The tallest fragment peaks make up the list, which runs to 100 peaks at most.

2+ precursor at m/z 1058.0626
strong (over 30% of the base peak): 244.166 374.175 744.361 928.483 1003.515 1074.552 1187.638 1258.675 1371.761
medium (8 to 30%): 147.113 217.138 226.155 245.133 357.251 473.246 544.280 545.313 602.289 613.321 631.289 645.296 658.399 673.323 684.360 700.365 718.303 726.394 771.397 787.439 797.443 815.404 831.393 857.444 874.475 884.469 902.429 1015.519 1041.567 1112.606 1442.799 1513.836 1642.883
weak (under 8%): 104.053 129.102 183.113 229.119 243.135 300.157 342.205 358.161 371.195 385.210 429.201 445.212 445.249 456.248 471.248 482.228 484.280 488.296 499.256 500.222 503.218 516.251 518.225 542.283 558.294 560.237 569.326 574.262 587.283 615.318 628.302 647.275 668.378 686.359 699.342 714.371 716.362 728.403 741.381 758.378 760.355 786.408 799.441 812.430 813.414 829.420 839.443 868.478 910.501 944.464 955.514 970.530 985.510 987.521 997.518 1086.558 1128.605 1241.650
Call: MLEVEAALALAESELGMIPK, confident
Mods: none; Monoisotopic mass: 2114.1003 Da; Mass error: +4.9 ppm; Intensity explained: 71%; Cleavages seen: 18 of 19; Protein match: Adenylosuccinate lyase (purB, Q6LYM0); Residues: 28-47; Organism: Methanococcus maripaludis; Measured neutral mass: 2114.111 Da
Interpreted peaks: 104.053 Imm-M | 129.102 y1-H2O | 147.113 y1 | 217.138 a2 | 226.155 y2-H2O | 229.119 int EV | 243.135 int LE | 244.166 y2 | 245.133 b2 | 300.157 int VEA | 342.205 int LEV | 357.251 y3 | 358.161 int EVE | 371.195 int VEAA | 374.175 b3 | 385.210 int EAAL | 429.201 int EVEA | 445.249 a4 | 471.248 int LEVE | 473.246 b4 | 488.296 y4 | 545.313 y5 | 602.289 b5 | 658.399 y6 | 673.323 b6 | 716.362 a7 | 744.361 b7 | 787.439 y7 | 839.443 b8-H2O | 857.444 b8 | 874.475 y8 | 928.483 b9 | 985.510 y9-H2O | 1003.515 y9 | 1041.567 b10 | 1074.552 y10 | 1112.606 b11 | 1187.638 y11 | 1241.650 b12 | 1258.675 y12 | 1371.761 y13 | 1442.799 y14 | 1513.836 y15 | 1642.883 y16

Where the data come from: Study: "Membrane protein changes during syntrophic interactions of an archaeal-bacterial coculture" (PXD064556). Organisms in this study: Nitratidesulfovibrio vulgaris str. Hildenborough and Methanococcus maripaludis S2. Recorded for this sample: treatment: monoculture; material: whole cells; medium: CCMA medium, anaerobic, 37 °C; time: stationary phase. Proteins were subjected to digestion with trypsin. Instrument: Orbitrap Exploris 480 (fragmentation by HCD).